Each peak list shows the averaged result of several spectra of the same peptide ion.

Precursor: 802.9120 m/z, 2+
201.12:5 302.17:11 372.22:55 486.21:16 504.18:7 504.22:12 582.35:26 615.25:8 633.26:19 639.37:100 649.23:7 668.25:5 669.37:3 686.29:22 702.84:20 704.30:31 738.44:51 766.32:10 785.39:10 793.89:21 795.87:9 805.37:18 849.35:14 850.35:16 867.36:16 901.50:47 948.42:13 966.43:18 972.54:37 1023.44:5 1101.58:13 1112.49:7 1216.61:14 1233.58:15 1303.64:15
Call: SLTSDEAYVGPLPQK
Chance of being right: 99%
Chemical formula: C71H113N17O25; Calculated mass: 1603.8094 Da; Bonds covered: 10 of 14
Fragment ions:
y3+ 372.22
y5+ 582.35
y6+ 639.37
y7+ 738.44
y8+ 901.50
y9+ 972.54
y10+ 1101.58
y11+ 1216.61
y12+ 1303.64
y13++ 702.84
b2+ 201.12
b3+ 302.17
b5+ 504.22
b6+ 633.26
b7+ 704.30
b8+ 867.36
b9+ 966.43
b10+ 1023.44
b12+ 1233.58
b5-H2O+ 486.21
b6-H2O+ 615.25
b7-H2O+ 686.29
b8-H2O+ 849.35
b9-H2O+ 948.42
parent-H2O++ 793.89

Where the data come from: The sample comes from Zea mays. The method of fragmentation was CID.